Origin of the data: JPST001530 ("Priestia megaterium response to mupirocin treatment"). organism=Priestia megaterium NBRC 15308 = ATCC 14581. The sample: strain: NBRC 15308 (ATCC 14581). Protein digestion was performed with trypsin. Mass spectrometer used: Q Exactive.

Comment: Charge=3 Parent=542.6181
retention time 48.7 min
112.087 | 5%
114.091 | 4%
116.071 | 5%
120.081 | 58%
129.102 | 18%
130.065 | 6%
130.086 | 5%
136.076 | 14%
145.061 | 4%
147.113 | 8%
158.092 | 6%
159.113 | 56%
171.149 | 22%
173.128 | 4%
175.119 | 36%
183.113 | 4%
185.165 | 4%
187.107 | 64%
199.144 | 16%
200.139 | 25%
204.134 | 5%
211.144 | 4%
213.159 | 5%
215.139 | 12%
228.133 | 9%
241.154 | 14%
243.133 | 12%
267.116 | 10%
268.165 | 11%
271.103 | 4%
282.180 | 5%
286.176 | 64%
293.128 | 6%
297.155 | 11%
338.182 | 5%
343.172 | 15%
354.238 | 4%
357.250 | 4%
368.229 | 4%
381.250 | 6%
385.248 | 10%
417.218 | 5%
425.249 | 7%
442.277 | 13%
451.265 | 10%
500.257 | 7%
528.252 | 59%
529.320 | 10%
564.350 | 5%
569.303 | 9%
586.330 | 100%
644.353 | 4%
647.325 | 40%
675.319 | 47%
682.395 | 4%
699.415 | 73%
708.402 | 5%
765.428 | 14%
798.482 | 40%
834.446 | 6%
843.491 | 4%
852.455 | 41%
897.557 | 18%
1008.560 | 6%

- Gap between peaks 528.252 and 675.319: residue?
  For a gap of 147.067, the match is phenylalanine (F), with residue mass 147.068.

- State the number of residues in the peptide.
  The peptide is 15 residues long.

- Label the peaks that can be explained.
  528.252 -> b5, 120.081 -> F immonium, 675.319 -> b6, 852.455 -> y8, 647.325 -> a6, 175.119 -> y1, 343.172 -> b3, 765.428 -> y7, 136.076 -> Y immonium, 451.265 -> y3, 500.257 -> a5, 158.092 -> y1-NH3, 834.446 -> y8-H2O, 338.182 -> y2, 708.402 -> y6, 112.087 -> R-NH3 immonium, 564.350 -> y4

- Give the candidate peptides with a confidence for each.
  {"RADGQFVSGGSILYR": 0.99}
Looks chimeric with: SVVVLGSGPIR (2+), giving 187.107 -> b2, 286.176 -> b3, 442.277 -> y4, 586.330 -> y6, 699.415 -> y7, 798.482 -> y8